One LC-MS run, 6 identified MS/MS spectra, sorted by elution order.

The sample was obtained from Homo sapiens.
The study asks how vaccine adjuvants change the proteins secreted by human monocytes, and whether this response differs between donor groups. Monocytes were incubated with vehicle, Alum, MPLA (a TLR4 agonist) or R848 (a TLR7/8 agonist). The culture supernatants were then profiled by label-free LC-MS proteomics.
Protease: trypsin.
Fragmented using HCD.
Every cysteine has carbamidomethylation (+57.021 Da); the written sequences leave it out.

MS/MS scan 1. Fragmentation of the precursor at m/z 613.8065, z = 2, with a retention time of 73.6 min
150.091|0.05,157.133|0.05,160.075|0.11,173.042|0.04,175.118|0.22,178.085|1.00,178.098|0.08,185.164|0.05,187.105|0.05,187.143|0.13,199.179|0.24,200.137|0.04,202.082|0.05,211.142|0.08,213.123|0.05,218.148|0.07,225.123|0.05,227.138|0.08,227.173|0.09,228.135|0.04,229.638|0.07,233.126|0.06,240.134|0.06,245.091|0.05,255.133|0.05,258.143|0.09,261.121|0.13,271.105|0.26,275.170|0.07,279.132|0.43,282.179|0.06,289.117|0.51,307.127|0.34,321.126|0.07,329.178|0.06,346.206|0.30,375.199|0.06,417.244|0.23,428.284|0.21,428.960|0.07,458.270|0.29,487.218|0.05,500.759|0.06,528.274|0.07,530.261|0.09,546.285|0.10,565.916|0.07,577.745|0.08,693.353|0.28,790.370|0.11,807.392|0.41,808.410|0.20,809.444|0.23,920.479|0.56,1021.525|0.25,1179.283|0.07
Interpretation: [Acetyl]-YTLNFEAAQK
How sure: almost certain, 99%
Lower-ranked matches: none
Mods: acetylation on the N-terminus; Backbone bonds with an ion: 8 of 9; Order not fixed by the main ion series: Q9-K10
Assigned peaks:
a1: 178.085
int LN-CO: 200.137
int LN: 228.135
y2-NH3: 258.143
y2: 275.170
a2: 279.132
b2-H2O: 289.117
b2: 307.127
y3-NH3: 329.178
y3: 346.206
int LNF: 375.199
y4: 417.244
y5-H2O: 528.274
y5: 546.285
y6: 693.353
y7-NH3: 790.370
y7: 807.392
y8: 920.479
y9: 1021.525

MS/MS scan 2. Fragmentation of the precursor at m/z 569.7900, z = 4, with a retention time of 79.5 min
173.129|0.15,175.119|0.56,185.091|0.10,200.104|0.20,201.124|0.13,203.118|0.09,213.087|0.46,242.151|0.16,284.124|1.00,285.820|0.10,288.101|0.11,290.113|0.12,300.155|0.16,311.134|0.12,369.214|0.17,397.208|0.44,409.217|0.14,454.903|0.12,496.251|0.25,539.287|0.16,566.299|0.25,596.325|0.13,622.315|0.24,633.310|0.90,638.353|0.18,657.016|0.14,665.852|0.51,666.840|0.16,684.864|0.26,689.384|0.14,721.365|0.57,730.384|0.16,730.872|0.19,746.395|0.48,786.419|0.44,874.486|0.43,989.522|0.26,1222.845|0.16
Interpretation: GSYPDAILQAQAADKIHSSFR picked at isotope +1
How sure: highly likely, 85%
Lower-ranked matches: something else [less likely, 15%]
Mods: none; Backbone bonds with an ion: 10 of 20; Order not fixed by the main ion series: G1-I7, L8-Q9, A10-Q11, S19-F20
Assigned peaks:
y1: 175.119
int PD-CO: 185.091
int QA: 200.104
int PD: 213.087
int LQ: 242.151
int PDA: 284.124
b3-H2O: 290.113
int DAI: 300.155
int PDAI: 397.208
y3: 409.217
y4: 496.251
y10++: 566.299
y5: 633.310
int PDAILQ: 638.353
y12++: 665.852
y13-NH3++: 721.365
y6: 746.395
y14++: 786.419
y7: 874.486
y8: 989.522

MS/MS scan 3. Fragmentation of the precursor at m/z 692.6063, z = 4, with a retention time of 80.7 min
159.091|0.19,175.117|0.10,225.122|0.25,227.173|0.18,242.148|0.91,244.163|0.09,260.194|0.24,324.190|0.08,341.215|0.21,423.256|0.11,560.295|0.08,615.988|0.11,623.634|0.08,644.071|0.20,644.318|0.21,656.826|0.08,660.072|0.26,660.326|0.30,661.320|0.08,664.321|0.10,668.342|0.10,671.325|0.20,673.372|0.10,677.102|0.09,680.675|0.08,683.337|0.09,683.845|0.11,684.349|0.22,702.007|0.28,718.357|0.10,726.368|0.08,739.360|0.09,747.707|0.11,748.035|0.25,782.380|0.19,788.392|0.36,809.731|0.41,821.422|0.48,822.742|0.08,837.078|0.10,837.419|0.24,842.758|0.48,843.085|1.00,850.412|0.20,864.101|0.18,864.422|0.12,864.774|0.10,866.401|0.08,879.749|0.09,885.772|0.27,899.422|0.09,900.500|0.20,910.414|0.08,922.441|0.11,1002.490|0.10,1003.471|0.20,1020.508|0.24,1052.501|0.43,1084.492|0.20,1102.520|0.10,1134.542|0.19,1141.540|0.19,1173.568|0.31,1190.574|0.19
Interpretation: IQVWHEEHRGM[Oxidation]LREDAVLEYLK
How sure: highly likely, 90%
Lower-ranked matches: none
Mods: oxidation on M11; Backbone bonds with an ion: 9 of 21; Order not fixed by the main ion series: I1-Q2, H8-A16, V17-L18, L21-K22
Assigned peaks:
immonium W: 159.091
b2-NH3: 225.122
b2: 242.148
y2: 260.194
b3-NH3: 324.190
b3: 341.215
y3: 423.256
y15+++: 615.988
y17+++: 702.007
b18+++: 739.360
y18+++: 747.707
y18+++ isotope: 748.035
b19+++: 782.380
y19+++: 809.731
y20+++: 842.758
y20+++ isotope: 843.085
b7: 922.441
b16++: 1002.490
y17++: 1052.501

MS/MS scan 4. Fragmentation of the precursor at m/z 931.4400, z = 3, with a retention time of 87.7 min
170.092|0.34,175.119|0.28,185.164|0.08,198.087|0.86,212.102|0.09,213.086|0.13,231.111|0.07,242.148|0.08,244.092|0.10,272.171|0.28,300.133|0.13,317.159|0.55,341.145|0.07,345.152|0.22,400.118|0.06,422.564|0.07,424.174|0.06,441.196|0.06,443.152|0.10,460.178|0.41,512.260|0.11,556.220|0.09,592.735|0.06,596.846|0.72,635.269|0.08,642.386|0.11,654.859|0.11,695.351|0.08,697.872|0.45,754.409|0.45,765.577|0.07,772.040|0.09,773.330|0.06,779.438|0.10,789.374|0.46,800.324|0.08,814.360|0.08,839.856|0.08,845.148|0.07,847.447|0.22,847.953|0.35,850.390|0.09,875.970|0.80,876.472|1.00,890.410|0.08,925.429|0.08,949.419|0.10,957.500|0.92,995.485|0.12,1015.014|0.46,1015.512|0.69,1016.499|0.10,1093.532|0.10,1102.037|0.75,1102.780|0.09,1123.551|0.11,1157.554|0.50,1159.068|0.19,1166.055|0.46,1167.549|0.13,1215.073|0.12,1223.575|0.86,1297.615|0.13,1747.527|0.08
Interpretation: [Acetyl]-NGFDQCDYGWLSDASVRHPVTVAR
How sure: highly likely, 90%
Lower-ranked matches: none
Mods: acetylation on the N-terminus; Backbone bonds with an ion: 11 of 23; Order not fixed by the main ion series: N1-D4, Q5-C6, S12-D13, A14-R17, P19-A23
Assigned peaks:
y1: 175.119
y11++: 596.846
y6: 642.386
y13++: 697.872
y14++: 754.409
y7: 779.438
y15++: 847.447
y15++ isotope: 847.953
y16++: 875.970
y16++ isotope: 876.472
parent-H2O+++: 925.429
y17++: 957.500
y18++: 1015.014
y18++ isotope: 1015.512
y20++: 1159.068

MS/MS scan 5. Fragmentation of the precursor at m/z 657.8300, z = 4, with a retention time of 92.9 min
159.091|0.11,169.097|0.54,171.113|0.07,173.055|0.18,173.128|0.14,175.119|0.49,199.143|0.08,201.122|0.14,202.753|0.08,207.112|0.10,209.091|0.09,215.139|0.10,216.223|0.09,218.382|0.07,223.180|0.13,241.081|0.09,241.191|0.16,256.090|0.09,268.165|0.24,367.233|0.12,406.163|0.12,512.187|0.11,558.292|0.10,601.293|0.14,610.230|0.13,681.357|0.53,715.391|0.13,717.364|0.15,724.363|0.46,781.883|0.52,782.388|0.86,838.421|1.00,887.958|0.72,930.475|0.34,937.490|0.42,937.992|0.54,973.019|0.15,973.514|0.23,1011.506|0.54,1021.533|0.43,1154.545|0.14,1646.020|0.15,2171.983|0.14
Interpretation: GDEEGVPAVVIDMSGLREKDDIQR
How sure: highly likely, 90%
Lower-ranked matches: none
Mods: none; Backbone bonds with an ion: 9 of 23; Order not fixed by the main ion series: G1-D2, E3-V6, M13-Q23
Assigned peaks:
int PA: 169.097
int AV: 171.113
b2: 173.055
y1: 175.119
int VV: 199.143
int VPA: 268.165
int VPAV: 367.233
y18+++: 681.357
y12++: 724.363
y13++: 781.883
y13++ isotope: 782.388
y14++: 838.421
y15++: 887.958
y16++: 937.490
y16++ isotope: 937.992
y17++: 973.019
y17++ isotope: 973.514
y18++: 1021.533
b22-H2O++: 1154.545

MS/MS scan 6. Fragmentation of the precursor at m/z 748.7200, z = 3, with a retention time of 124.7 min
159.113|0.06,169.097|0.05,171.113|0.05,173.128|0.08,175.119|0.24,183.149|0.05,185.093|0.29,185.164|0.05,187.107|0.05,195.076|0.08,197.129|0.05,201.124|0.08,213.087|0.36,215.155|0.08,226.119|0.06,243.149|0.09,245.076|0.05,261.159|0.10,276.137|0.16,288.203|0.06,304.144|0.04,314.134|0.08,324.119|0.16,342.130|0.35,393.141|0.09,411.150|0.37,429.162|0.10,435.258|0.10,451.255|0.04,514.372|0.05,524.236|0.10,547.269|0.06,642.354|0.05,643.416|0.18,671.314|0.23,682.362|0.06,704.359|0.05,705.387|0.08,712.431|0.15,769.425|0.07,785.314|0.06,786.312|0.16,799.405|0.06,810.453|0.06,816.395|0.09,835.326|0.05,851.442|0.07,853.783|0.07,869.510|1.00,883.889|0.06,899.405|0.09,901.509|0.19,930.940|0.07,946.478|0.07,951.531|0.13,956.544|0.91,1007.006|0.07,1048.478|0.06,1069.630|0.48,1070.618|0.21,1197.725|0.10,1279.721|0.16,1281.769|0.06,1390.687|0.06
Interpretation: [Carbamyl]-EGESLEDLMKLSPEELLLR
How sure: highly likely, 90%
Lower-ranked matches: none
Mods: carbamylation on the N-terminus; Backbone bonds with an ion: 8 of 18; Order not fixed by the main ion series: E1-M9, P13-E14
Assigned peaks:
y1: 175.119
y2: 288.203
int SPE: 314.134
y7++: 435.258
y4: 514.372
y5: 643.416
y7: 869.510
y8: 956.544
y9: 1069.630
y10: 1197.725